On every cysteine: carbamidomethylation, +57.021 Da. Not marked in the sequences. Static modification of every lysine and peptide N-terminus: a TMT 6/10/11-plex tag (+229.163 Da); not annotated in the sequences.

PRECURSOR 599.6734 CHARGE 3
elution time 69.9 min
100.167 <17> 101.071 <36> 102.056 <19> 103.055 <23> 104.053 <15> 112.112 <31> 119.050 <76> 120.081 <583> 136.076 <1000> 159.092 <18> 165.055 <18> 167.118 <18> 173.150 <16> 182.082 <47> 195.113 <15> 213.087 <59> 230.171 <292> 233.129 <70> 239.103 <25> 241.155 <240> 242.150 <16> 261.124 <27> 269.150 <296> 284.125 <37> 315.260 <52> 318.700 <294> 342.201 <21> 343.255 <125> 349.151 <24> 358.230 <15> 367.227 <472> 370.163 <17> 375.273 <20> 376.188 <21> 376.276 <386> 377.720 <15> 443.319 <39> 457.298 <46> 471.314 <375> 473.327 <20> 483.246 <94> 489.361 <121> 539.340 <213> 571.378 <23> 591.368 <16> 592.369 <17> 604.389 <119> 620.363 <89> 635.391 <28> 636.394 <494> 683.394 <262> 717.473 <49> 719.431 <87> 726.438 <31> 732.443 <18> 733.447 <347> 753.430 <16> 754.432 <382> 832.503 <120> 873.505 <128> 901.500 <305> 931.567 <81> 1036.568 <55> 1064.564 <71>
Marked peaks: y1 +K = 376.276, y2 +Y = 539.340, y3 +P = 636.394, y3²⁺ = 318.700, y4 +P = 733.447, y4²⁺ = 367.227, b1 +I = 343.255, b2 +Q = 471.314, b4 +PD = 683.394, b5 +A = 754.432, b6 +F = 901.500, b7 +Y = 1064.564, a1 = 315.260, a2 = 443.319, a5 = 726.438, a6 = 873.505, a7 = 1036.568, internal PP-CO = 167.118, internal PP = 195.113, internal PD = 213.087, internal YP-CO = 233.129, internal YP = 261.124, internal PDA = 284.125, Q immonium = 101.071, F immonium = 120.081, Y immonium = 136.076, cleaved tag = 230.171
Candidates:
1. IQPDAFYPPYK - near certain
Chemical formula: C82[13C]8H131N15[15N]2O21 | Calculated monoisotopic mass: 1795.9915 Da | Intensity explained: 76% | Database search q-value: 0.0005 | Neutral mass: 1795.998 Da

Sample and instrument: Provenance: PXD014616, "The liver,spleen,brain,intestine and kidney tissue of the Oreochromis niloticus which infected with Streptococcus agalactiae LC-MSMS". The sample is from Oreochromis niloticus niloticus. Nile tilapia were infected with a virulent Streptococcus agalactiae strain (HN016) or its attenuated passage-derived strain (YM001), alongside uninfected controls, to study how the pathogen causes acute meningitis. Host tissues were analysed by TMT-labelled quantitative proteomics with high-pH peptide fractionation. Recorded for this sample: fraction: 5. Protease for the digest: trypsin. The instrument in this experiment was Q Exactive; ions were fragmented by HCD.